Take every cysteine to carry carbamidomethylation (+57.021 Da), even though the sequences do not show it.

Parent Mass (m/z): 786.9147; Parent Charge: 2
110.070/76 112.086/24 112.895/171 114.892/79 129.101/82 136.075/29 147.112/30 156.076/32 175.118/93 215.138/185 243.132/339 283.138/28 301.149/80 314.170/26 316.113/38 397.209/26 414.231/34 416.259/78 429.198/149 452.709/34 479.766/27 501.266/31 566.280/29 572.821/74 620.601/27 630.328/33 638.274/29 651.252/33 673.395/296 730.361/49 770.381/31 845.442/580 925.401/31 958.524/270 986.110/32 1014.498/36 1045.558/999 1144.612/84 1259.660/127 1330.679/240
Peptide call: LEADVSLGDKEVAAR - confident, 99%
Modifications: none | Calculated monoisotopic mass: 1571.8155 Da | Error: -0.4 ppm | Explained intensity: 80% | Bond coverage: 10 of 14 | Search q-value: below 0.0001 | Protein's organism: Ovis aries
Labelled peaks:
110.070/76 [none] 112.086/24 [immonium R-NH3] 112.895/171 [none] 114.892/79 [none] 129.101/82 [none] 136.075/29 [none] 147.112/30 [none] 156.076/32 [none] 175.118/93 [y1+] 215.138/185 [a2+] 243.132/339 [b2+] 283.138/28 [none] 301.149/80 [int(GDK)] 314.170/26 [b3+] 316.113/38 [int(EAD)] 397.209/26 [none] 414.231/34 [int(LGDK)] 416.259/78 [y4+] 429.198/149 [b4+] 452.709/34 [none] 479.766/27 [y9++] 501.266/31 [none] 566.280/29 [none] 572.821/74 [y11++] 620.601/27 [none] 630.328/33 [y12++] 638.274/29 [none] 651.252/33 [none] 673.395/296 [y6+] 730.361/49 [y14++] 770.381/31 [none] 845.442/580 [y8+] 925.401/31 [none] 958.524/270 [y9+] 986.110/32 [none] 1014.498/36 [none] 1045.558/999 [y10+] 1144.612/84 [none] 1259.660/127 [y12+] 1330.679/240 [y13+]

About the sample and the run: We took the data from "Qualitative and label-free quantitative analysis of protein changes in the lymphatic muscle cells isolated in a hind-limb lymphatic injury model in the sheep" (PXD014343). The biological material was derived from Ovis aries. The sample: material: primary lymphatic muscle cells (cultured); medium: DMEM high glucose with 10% fetal bovine serum; pooling: cells pooled from three sheep by leg of origin. Digestion was done with trypsin. The mass spectrometer was Q Exactive.